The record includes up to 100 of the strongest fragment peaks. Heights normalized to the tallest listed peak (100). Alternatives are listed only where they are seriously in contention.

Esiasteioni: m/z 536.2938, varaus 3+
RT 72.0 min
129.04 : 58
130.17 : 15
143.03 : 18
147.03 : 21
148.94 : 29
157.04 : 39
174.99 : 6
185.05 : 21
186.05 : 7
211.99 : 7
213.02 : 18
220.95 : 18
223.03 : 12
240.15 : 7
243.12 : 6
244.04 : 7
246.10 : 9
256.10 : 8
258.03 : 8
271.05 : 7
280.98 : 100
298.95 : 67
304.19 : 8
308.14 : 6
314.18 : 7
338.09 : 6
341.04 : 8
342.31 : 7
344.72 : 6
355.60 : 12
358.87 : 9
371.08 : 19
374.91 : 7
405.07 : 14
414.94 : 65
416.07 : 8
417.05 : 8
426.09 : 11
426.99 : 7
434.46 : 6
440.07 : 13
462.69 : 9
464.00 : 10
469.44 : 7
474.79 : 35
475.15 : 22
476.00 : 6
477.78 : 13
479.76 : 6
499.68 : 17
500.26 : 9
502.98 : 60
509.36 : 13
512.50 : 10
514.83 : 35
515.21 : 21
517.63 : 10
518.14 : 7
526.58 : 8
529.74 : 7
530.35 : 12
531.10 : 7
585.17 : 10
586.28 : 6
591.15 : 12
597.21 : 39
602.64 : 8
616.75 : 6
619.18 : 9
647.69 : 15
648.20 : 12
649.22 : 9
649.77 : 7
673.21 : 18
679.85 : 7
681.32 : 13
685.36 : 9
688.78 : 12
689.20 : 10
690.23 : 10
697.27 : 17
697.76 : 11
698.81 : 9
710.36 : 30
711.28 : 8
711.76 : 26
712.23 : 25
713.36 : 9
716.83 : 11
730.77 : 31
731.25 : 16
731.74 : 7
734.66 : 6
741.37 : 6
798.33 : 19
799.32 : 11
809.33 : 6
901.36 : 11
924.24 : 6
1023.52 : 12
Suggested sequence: AIKLEQDVLGHNNR
Probability correct: 99%
Mods: none | Molecular formula: C68H115N23O22 | Matched intensity: 22% | Measured neutral mass: 1605.860 Da | Order not shown by the fragments: A1-I2, E5-Q6, G10-H11
Peaks accounted for: 298.95 [y5²⁺], 597.21 [y5], 710.36 [y6], 711.76 [y12²⁺], 475.15 [y12³⁺], 185.05 [b2], 798.33 [b7], 647.69 [y11²⁺], 405.07 [y7²⁺], 530.35 [parent-H2O³⁺], 591.15 [y10²⁺], 799.32 [b7+i], 716.83 [b13²⁺], 462.69 [y8²⁺], 602.64 [b11²⁺], 711.28 [y6+i], 342.31 [b6²⁺], 174.99 [y1], 809.33 [y7]

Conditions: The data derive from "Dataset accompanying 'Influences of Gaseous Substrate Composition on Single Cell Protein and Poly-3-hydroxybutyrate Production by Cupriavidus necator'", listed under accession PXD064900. The sample comes from Cupriavidus necator H16. Conditions of this sample: strain: H16 (ATCC 17699); material: cell pellet; medium: defined minimal medium DSM 55 modified. Proteolysis was carried out with trypsin. The instrument was Orbitrap Fusion Lumos. Low-resolution MS/MS; allow 0.5 m/z on fragment masses.